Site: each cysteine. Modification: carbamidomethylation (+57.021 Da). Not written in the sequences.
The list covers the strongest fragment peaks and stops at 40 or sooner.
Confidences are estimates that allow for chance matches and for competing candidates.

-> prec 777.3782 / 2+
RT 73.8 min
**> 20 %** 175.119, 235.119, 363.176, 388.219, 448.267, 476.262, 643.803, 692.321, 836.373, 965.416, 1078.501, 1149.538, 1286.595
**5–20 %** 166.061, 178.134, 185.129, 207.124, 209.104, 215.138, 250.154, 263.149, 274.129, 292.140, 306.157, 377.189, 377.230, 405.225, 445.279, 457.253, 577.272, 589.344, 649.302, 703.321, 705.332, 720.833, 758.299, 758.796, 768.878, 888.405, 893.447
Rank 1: IGPHALEMQAEMAR, probability 0.99
Modified residues: none
Precursor error: -4.6 ppm
Explained intensity: 79%
Bonds covered: 10 of 13
Protein: Bifunctional enzyme IspD/IspF (ispDF, Q5LRN5)
Residues: 325-338
Annotated peaks: [(1149.538, "y10"), (1078.501, "y9"), (965.416, "y8"), (175.119, "y1"), (235.119, "internal PH"), (836.373, "y7"), (476.262, "b5"), (1286.595, "y11"), (643.803, "y11^2"), (692.321, "y12^2"), (363.176, "internal GPHA"), (448.267, "a5"), (720.833, "y13^2"), (405.225, "b4"), (207.124, "internal PH-CO"), (377.230, "a4"), (209.104, "internal HA"), (705.332, "y6"), (292.140, "internal GPH"), (250.154, "b3-H2O"), (577.272, "y5"), (185.129, "internal AL"), (589.344, "b6"), (306.157, "internal PHA")]

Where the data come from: Species in the dataset: Alteromonas macleodii and Ruegeria pomeroyi DSS-3. Sample conditions: strain: DSS-3; material: cells; medium: acetate. enzyme=trypsin. Tandem mass spectra were obtained on Orbitrap Fusion.